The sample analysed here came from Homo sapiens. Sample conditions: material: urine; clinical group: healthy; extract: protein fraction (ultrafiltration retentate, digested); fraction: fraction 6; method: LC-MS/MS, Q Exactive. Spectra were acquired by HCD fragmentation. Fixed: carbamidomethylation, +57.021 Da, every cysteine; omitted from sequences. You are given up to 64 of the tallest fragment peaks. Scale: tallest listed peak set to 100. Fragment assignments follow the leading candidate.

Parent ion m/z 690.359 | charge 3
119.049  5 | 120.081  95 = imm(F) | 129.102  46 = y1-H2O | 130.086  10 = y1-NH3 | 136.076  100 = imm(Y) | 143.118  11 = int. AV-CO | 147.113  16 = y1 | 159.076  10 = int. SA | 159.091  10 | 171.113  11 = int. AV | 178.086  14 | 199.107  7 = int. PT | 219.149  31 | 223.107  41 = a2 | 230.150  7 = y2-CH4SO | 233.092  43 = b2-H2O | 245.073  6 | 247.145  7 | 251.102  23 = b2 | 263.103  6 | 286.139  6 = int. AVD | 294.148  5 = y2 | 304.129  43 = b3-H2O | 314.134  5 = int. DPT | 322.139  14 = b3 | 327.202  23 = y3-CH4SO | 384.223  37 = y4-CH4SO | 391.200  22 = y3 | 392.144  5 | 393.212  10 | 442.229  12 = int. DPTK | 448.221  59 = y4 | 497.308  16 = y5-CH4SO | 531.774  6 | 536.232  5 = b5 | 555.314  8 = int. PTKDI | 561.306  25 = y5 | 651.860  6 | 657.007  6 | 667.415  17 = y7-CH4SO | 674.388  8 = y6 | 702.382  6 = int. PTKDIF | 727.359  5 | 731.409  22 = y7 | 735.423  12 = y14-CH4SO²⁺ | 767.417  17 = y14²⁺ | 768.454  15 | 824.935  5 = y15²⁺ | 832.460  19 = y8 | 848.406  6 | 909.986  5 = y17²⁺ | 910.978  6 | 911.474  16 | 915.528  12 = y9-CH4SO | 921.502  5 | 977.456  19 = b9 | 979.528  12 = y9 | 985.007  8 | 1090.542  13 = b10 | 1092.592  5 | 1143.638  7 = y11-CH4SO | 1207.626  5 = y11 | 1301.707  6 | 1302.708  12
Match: YSAVDPTKDIFTGLIGPM[Oxidation]K
Confidence: high, 99%
Modifications: oxidation on M18
Intensity explained: 82%
Cleavages seen: 15 of 18
Neutral mass: 2068.055 Da
Order not shown by the fragments: Y1-S2, P6-K8